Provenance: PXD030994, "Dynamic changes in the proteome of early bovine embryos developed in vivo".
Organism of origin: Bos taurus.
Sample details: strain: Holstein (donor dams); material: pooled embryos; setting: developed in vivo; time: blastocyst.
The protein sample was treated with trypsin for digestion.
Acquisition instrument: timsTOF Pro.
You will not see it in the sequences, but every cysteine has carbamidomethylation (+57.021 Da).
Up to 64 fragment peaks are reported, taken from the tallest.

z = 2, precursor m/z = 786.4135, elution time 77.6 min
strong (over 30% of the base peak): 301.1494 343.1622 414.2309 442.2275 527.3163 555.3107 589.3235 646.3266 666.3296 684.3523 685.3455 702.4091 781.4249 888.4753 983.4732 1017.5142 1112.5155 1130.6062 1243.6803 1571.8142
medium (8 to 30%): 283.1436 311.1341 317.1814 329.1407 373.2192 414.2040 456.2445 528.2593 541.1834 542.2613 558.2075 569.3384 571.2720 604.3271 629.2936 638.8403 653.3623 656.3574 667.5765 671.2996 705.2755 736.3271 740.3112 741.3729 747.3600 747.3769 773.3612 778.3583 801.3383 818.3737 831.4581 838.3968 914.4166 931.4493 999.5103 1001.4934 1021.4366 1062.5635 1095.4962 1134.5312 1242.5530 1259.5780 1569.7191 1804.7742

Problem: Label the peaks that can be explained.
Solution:
y5	589.3235
y6	702.4091
y7	831.4581
y8	888.4753
y9	1017.5142
y10	1130.6062
y11	1243.6803
b4	329.1407
b5	442.2275
b6	555.3107
b7	684.3523
b8	741.3729
y9-H2O	999.5103
b4-H2O	311.1341
a4	301.1494
a5	414.2309
a6	527.3163
a7	656.3574
precursor	1571.8142

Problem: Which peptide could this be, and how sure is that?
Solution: GDGVLLEGELLDVSR
Certainty: secure, 99%

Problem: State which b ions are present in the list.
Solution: b4, b5, b6, b7 and b8.